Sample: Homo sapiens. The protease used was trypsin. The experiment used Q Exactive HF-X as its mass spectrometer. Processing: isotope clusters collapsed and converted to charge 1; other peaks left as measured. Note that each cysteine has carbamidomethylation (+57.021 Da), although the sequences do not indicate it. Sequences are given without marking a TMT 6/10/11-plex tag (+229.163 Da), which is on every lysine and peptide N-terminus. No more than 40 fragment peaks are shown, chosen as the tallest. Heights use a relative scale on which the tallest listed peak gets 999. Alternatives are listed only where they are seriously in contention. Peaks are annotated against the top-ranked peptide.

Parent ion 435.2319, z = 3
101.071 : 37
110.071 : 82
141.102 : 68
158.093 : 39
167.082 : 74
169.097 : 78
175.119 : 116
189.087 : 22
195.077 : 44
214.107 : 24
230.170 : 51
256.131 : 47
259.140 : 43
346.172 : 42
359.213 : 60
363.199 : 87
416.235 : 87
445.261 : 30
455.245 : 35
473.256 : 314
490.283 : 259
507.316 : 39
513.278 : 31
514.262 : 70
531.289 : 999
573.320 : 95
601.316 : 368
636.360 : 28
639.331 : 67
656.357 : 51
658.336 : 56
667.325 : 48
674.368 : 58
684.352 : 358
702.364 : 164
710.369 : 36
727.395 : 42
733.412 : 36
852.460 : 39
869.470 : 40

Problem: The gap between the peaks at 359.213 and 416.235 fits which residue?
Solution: Subtraction gives 57.022, which matches the residue mass of glycine (G) (57.021).

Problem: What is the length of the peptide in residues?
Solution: 11 residues.

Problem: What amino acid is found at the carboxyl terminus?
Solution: Arginine (R)

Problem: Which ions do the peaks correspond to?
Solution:
531.289  y_5
601.316  b_4
684.352  b_5-H2O
473.256  b_3
702.364  b_5
175.119  y_1
573.320  a_4
363.199  y_3
416.235  b_2
169.097  AP internal
514.262  y_5-NH3
141.102  AP-CO internal
359.213  b_1
674.368  a_5
230.170  intact tag
256.131  PAS internal
259.140  y_2-NH3
346.172  y_3-NH3
158.093  y_1-NH3
101.071  immonium Q
455.245  b_3-H2O
513.278  y_5-H2O
445.261  a_3
189.087  ST internal

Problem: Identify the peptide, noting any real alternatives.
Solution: EGGQTAPASTR 0.99